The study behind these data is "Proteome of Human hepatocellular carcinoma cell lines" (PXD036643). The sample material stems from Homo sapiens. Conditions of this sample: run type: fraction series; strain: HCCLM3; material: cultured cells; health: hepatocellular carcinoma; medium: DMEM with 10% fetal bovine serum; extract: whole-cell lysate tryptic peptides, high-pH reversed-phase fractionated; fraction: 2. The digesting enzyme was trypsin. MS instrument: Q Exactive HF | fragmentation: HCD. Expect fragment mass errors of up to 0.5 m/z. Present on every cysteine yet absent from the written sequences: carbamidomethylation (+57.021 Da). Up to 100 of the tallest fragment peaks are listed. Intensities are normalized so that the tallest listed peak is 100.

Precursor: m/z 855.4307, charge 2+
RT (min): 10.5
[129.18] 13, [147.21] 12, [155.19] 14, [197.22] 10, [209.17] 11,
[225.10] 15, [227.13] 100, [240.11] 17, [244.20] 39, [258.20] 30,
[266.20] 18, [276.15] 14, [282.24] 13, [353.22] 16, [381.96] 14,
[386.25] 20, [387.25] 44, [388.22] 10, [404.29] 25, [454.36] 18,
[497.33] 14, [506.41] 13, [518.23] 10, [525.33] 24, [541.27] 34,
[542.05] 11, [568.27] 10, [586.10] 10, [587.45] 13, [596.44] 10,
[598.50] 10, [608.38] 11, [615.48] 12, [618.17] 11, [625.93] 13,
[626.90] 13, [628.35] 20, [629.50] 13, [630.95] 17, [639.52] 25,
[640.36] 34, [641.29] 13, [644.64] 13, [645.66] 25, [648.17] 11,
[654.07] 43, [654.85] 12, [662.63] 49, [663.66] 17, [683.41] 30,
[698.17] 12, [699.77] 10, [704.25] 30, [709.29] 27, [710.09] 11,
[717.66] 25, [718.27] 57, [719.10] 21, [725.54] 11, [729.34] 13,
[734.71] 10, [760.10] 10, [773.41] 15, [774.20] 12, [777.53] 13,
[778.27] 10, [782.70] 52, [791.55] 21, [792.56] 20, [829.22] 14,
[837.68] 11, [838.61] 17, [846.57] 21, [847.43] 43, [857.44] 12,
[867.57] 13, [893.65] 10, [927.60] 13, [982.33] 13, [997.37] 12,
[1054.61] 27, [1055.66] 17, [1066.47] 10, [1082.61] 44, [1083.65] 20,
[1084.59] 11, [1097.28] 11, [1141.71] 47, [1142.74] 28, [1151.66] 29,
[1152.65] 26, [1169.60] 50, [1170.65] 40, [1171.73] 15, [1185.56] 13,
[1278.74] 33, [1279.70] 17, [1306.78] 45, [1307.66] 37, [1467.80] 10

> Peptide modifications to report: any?
None.

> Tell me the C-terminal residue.
Lysine, symbol K.

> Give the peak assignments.
147.21 = y1 +K | 276.15 = y2 +E | 404.29 = y3 +Q | 541.27 = y4 +H | 628.35 = y5 +S | 1185.56 = y11 | 244.20 = b2 +SR | 454.36 = b4 +PL | 525.33 = b5 +A | 683.41 = b7 +TG | 867.57 = b9 +PS | 1082.61 = b11 +SQ | 1169.60 = b12 +S | 1306.78 = b13 +H | 654.07 = b13^2 | 782.70 = b15^2 +QE | 129.18 = y1-18 | 258.20 = y2-18 | 386.25 = y3-18 | 387.25 = y3-17 | 227.13 = b2-17 | 608.38 = b6-18 | 1151.66 = b12-18 | 497.33 = a5 | 598.50 = a6 | 1054.61 = a11 | 846.57 = p-18^2 | 388.22 = y3-17 isotope | 1083.65 = b11 isotope | 1170.65 = b12 isotope | 1307.66 = b13 isotope

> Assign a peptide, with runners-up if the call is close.
SRPLATGPSSQSHQEK [99%]

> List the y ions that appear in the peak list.
y1, y2, y3, y4, y5 and y11.